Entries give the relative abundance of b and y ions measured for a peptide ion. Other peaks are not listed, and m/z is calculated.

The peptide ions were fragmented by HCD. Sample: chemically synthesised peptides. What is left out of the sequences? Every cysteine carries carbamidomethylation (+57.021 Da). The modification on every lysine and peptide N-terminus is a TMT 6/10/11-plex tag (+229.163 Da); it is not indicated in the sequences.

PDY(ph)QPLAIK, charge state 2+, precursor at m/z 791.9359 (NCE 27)
376.276	100	y1
442.250	65	b2
489.360	33	y2
560.397	33	y3
673.481	2	y4
685.280	9	b3
770.534	34	y5
813.338	32	b4
898.592	3	y6
1023.475	11	b6
1094.512	12	b7
1141.622	12	y7
1207.596	16	b8

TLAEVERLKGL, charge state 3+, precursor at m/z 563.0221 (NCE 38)
132.102	4	y1
189.123	9	y2
331.218	25	b1
408.287	44	y5²⁺
444.302	20	b2
472.808	4	y6²⁺
514.801	27	b7²⁺
515.339	35	b3
522.342	95	y7²⁺
546.381	52	y3
571.343	4	b8²⁺
586.864	6	y8²⁺
622.382	19	y9²⁺
644.382	100	b4
659.465	36	y4
678.924	29	y10²⁺
743.450	30	b5
872.493	13	b6
944.609	2	y6
1043.677	2	y7
1141.678	1	b8
1172.720	1	y8
1243.757	1	y9

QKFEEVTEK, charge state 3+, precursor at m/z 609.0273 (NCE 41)
120.081	13	immonium F
358.229	28	b1
376.276	70	y1
431.781	17	b3²⁺
496.302	37	b4²⁺
505.318	26	y2
560.824	56	b5²⁺
606.366	51	y3
610.358	18	b6²⁺
660.882	8	b7²⁺
705.434	32	y4
725.403	13	b8²⁺
734.427	18	y8²⁺
834.477	100	y5
963.520	25	y6
991.598	9	b4
1110.588	14	y7
1120.640	17	b5
1219.709	7	b6

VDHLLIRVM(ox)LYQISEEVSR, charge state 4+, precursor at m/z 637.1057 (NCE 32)
175.119	14	y1
262.151	9	y2
291.166	25	b3²⁺
329.239	4	b1
347.708	14	b4²⁺
353.672	1	y6²⁺
359.564	2	b7³⁺
361.219	16	y3
392.587	2	b8³⁺
404.250	6	b5²⁺
441.599	26	b9³⁺
444.266	36	b2
479.293	16	b10³⁺
490.262	29	y4
533.648	2	b11³⁺
538.843	4	b7²⁺
576.334	4	b12³⁺
581.324	39	b3
588.377	5	b8²⁺
619.305	27	y5
661.894	32	b9²⁺
694.409	4	b4
706.337	100	y6
718.436	41	b10²⁺
799.968	41	b11²⁺
819.421	41	y7
863.997	37	b12²⁺
869.961	5	y14²⁺
920.539	5	b13²⁺
926.503	8	y15²⁺
947.479	16	y8
983.046	3	y16²⁺
1110.543	2	y9

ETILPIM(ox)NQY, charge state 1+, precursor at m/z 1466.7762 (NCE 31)
310.140	1	y2
359.213	8	b1
460.260	20	b2
571.218	2	y4
573.345	59	b3
686.429	100	b4
781.355	12	y6
783.481	9	b5
894.439	3	y7
896.565	21	b6
1043.601	3	b7
1157.644	3	b8
1285.702	2	b9

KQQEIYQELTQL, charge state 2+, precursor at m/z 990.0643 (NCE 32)
260.160	5	y2
361.208	5	y3
587.428	4	b1
624.871	20	b6²⁺
688.901	40	b7²⁺
715.487	3	b2
753.422	100	b8²⁺
809.964	40	b9²⁺
843.545	2	b3
860.488	18	b10²⁺
924.517	7	b11²⁺
972.588	10	b4
1085.672	10	b5
1248.735	7	b6
1376.794	5	b7
1505.836	5	b8
1618.921	2	b9

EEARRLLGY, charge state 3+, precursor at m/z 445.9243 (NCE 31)
182.081	20	y1
239.103	20	y2
352.187	1	y3
358.200	2	b4²⁺
359.213	16	b1
424.759	100	y7²⁺
436.251	4	b5²⁺
488.255	59	b2
489.280	13	y8²⁺
577.846	2	b8²⁺
621.372	4	y5

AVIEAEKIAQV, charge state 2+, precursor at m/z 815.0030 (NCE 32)
118.086	2	y1
246.145	3	y2
301.207	32	b1
400.276	42	b2
513.360	23	b3
600.374	43	b7²⁺
642.402	60	b4
656.916	62	b8²⁺
692.434	87	b9²⁺
713.440	8	b5
756.464	100	b10²⁺
787.524	12	y5
842.482	10	b6
916.567	7	y6
987.604	12	y7
1116.646	15	y8
1199.740	2	b7
1229.730	15	y9
1328.799	10	y10
1383.861	2	b9

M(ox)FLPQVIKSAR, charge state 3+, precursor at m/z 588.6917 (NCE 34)
175.119	77	y1
246.156	6	y2
333.188	11	y3
345.727	3	y4²⁺
377.206	17	b1
402.269	9	y5²⁺
451.803	6	y6²⁺
524.274	26	b2
564.359	100	y8²⁺
620.901	23	y9²⁺
637.358	40	b3
690.446	6	y4
694.435	49	y10²⁺
716.444	11	b8²⁺
795.478	23	b10²⁺
862.469	9	b5
902.598	6	y6
961.538	6	b6
1127.710	17	y8

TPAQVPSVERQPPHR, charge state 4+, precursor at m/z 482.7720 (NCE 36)
175.119	14	y1
331.218	20	b1
395.725	5	y6²⁺
401.551	7	y10³⁺
409.231	2	y3
460.246	2	y7²⁺
499.308	33	b3
506.283	9	y4
509.781	6	y8²⁺
553.297	22	y9²⁺
601.823	100	y10²⁺
627.366	52	b4
634.342	3	y5
651.357	9	y11²⁺
715.387	2	y12²⁺
726.435	5	b5

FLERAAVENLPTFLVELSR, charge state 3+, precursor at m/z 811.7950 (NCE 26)
375.235	14	y3
531.303	29	y9²⁺
573.329	29	b8²⁺
630.351	57	b9²⁺
686.893	71	b10²⁺
785.943	14	b12²⁺
859.477	29	b13²⁺
863.499	14	y7
916.019	14	b14²⁺
964.546	14	y8
965.554	14	b15²⁺
1030.075	29	b16²⁺
1061.599	100	y9